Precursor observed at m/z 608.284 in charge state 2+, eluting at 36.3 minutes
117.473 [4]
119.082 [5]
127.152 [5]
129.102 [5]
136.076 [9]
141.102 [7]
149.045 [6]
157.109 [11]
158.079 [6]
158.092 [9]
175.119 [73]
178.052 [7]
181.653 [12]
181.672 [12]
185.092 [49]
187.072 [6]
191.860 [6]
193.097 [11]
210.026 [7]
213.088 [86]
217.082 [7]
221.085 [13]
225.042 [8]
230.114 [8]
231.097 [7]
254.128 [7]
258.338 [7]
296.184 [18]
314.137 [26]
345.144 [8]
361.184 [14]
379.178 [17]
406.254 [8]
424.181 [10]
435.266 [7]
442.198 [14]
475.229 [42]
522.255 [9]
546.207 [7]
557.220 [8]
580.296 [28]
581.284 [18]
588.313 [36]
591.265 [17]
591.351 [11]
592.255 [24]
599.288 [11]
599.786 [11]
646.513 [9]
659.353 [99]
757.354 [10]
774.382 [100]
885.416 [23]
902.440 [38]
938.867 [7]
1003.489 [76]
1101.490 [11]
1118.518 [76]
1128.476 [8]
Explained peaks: {"175.119": "y(1)+", "361.184": "y(3)+", "475.229": "y(4)+", "588.313": "y(5)+", "659.353": "y(6)+", "774.382": "y(7)+", "902.440": "y(8)+", "1003.489": "y(9)+", "1118.518": "y(10)+", "213.088": "b(2)+", "314.137": "b(3)+", "442.198": "b(4)+", "557.220": "b(5)+", "157.109": "y(1)-H2O+", "158.092": "y(1)-NH3+", "757.354": "y(7)-NH3+", "379.178": "y(7)-NH3++", "885.416": "y(8)-NH3+", "1101.490": "y(10)-NH3+", "424.181": "b(4)-H2O+", "185.092": "a(2)+", "599.288": "precursor-H2O++", "187.072": "int. DA", "217.082": "int. DT", "230.114": "int. TQ", "345.144": "int. DTQ", "599.786": "precursor-H2O++ M+1"}
Potential peptides:
#1 PDTQDALNADR: confident, 99%
Formula: C48H78N16O21
Share of listed intensity explained: 74%
Cleavages seen: 9 of 10
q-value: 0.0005
Protein: Phosphoribosylformylglycinamidine synthase subunit PurL (purL, P9WHL7)
Precursor neutral mass: 1214.553 Da
Stretches of unproven order: A9-D10

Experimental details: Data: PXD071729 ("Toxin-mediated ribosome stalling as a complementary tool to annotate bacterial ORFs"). Taxonomy: Mycobacterium tuberculosis H37Rv. Digestion was done with trypsin. Acquisition instrument: Orbitrap Eclipse.